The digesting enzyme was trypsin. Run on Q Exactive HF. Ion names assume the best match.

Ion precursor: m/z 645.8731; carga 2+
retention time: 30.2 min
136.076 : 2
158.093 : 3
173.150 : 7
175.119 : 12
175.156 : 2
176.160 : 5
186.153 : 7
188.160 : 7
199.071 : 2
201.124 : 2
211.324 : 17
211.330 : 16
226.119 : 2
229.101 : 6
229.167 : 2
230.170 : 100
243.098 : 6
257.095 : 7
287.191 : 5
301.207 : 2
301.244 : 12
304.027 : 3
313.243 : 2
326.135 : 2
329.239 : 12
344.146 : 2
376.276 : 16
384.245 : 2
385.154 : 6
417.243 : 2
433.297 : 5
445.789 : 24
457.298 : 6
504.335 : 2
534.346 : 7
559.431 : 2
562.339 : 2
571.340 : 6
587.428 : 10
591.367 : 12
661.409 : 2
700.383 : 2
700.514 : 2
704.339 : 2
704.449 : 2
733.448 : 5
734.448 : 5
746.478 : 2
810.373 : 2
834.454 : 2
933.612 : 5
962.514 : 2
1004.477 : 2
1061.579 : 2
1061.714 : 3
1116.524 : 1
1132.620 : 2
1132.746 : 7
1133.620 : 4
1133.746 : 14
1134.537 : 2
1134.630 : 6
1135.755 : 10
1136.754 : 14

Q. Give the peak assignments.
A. [(230.170, "whole tag"), (301.244, "a1"), (329.239, "b1"), (376.276, "y1"), (433.297, "y2"), (457.298, "b2"), (534.346, "y3"), (571.340, "b3"), (591.367, "y4"), (700.383, "b4"), (834.454, "y6"), (962.514, "y7")]

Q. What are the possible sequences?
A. (+229.16)-VQNEGTGK(+229.16) - secure, 99%